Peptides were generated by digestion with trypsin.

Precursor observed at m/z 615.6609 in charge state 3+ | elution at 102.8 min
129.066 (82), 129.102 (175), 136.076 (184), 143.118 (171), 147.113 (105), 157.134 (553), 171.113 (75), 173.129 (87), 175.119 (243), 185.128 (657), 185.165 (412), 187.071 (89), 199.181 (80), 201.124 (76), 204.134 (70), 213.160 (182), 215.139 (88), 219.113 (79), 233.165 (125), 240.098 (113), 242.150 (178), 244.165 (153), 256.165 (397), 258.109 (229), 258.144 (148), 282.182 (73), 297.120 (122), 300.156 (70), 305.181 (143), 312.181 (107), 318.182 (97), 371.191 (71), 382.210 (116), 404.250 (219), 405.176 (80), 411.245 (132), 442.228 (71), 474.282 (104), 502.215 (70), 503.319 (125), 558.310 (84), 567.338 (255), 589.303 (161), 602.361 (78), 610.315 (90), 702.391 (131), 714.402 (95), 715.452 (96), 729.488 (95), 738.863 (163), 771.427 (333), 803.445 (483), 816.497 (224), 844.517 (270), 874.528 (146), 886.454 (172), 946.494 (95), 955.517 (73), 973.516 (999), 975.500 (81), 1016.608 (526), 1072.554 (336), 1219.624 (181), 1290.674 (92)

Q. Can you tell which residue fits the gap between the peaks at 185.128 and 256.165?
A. The gap equals 71.037 and corresponds to alanine (A), which has a residue mass of 71.037.

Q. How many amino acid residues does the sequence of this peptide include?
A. Its length is 18 residues.

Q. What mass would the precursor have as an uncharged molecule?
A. The m/z less the proton mass (1.00728), all multiplied by 3, is 1843.961 Da.

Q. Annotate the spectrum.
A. 175.12 is y1 +R, 312.18 is y2 +H, 411.25 is y3 +V, 567.34 is y5 +GV, 714.40 is y6 +F, 771.43 is y7 +G, 886.45 is y8 +D, 1072.55 is y10 +VS, 1219.62 is y11 +F, 610.32 is y11(2+), 738.86 is y14(2+) +GEA, 185.13 is b2 +IA, 256.17 is b3 +A, 157.13 is a2, 240.10 is int. GEA-H2O, 242.15 is int. ALG, 258.11 is int. GEA, 300.16 is int. LGE, 318.18 is int. AFV, 371.19 is int. ALGE, 405.18 is int. GEAF

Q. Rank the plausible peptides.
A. IAALGEAFVSDGFGVVHR
Match probability: 99%

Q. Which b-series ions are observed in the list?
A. b2 and b3.